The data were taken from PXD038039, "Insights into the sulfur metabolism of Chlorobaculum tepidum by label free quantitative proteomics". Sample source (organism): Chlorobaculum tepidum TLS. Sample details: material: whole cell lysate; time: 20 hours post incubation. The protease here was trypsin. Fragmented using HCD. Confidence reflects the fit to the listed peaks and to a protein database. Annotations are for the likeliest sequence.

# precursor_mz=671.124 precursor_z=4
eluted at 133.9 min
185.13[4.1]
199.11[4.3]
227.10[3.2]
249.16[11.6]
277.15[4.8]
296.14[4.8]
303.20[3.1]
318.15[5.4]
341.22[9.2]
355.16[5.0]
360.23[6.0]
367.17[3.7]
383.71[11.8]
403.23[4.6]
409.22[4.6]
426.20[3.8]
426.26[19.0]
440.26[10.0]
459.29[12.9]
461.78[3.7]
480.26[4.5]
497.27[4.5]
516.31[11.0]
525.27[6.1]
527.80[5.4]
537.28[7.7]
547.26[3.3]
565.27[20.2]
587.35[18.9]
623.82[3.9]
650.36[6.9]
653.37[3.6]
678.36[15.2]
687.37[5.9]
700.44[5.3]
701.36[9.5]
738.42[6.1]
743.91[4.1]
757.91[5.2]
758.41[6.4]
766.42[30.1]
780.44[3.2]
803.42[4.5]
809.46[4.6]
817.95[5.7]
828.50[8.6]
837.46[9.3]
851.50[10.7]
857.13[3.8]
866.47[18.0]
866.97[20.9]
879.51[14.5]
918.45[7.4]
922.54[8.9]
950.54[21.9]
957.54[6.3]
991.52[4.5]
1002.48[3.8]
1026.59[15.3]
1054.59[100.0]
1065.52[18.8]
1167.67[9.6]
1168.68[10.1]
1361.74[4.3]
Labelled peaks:
403.23	y_3 +VER
516.31	y_4 +L
587.35	y_5 +A
700.44	y_6 +I
828.50	y_7 +Q
957.54	y_8 +E
1054.59	y_9 +P
527.80	y_9++
1167.67	y_10 +I
817.95	y_15++
866.47	y_16++ +P
766.42	b_7
383.71	b_7++
879.51	b_8 +I
440.26	b_8++
950.54	b_9 +A
757.91	b_15++
991.52	b_19++
738.42	a_7
851.50	a_8
922.54	a_9
185.13	int. IA
199.11	int. PT
227.10	int. PE
296.14	int. TGH
355.16	int. PEQ
367.17	int. ATGH
409.22	int. TGHI
565.27	int. PTATGH
758.41	b_15++ M+1
866.97	y_16++ M+1
1168.68	y_10 M+1
Interpretation: LGVERPNIAPTATGHIPEQIALVER
Reliability: almost certain
Other contenders: nothing close
PTMs: none
Formula: C118H197N35O36
Theoretical neutral mass: 2680.4660 Da
Share of listed intensity explained: 64%
Order not shown by the fragments: L1-N7, T11-H15, V23-R25